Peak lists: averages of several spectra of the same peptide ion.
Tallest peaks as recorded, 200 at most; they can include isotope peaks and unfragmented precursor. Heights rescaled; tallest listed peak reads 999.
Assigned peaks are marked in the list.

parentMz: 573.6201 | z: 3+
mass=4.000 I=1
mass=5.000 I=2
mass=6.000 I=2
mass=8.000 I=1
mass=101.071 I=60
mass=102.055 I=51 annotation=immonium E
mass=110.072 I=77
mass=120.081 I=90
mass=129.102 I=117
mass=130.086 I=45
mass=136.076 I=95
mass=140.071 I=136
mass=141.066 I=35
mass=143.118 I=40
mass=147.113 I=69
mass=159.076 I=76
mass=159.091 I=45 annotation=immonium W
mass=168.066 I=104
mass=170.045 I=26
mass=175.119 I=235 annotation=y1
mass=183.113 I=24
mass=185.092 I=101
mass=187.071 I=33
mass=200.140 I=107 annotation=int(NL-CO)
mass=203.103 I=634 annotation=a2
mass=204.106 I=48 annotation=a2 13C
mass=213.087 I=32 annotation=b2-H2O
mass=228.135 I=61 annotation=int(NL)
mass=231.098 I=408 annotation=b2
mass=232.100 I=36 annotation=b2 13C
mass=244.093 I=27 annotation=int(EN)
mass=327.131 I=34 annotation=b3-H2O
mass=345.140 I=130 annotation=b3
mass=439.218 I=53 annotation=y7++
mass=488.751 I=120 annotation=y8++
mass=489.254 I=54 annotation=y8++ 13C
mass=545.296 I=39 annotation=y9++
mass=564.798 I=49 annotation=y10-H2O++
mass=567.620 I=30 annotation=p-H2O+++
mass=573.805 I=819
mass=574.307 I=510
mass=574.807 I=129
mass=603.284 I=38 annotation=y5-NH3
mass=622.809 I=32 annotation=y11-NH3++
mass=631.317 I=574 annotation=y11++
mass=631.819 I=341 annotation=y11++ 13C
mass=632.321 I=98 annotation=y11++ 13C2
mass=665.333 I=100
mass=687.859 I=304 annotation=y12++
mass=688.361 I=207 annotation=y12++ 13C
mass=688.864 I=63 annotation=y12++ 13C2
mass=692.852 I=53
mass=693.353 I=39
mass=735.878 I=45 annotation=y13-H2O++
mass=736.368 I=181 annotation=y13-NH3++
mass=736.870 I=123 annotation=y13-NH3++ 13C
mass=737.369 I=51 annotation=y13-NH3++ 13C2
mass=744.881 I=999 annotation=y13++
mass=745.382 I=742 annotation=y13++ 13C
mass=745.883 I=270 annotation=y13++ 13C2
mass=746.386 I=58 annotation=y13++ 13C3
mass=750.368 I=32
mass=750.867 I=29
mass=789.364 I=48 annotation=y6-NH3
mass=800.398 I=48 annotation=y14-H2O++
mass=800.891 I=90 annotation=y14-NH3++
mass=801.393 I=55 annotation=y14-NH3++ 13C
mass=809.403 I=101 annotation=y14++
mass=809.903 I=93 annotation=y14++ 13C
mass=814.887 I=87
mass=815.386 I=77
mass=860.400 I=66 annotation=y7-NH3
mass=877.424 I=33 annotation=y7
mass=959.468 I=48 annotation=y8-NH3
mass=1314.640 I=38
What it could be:
* TENLDGIVAWSSRDR - 99%
Explained intensity: 69%
Bond coverage: 8 of 14

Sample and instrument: The sample comes from Escherichia coli. Frag. method: HCD.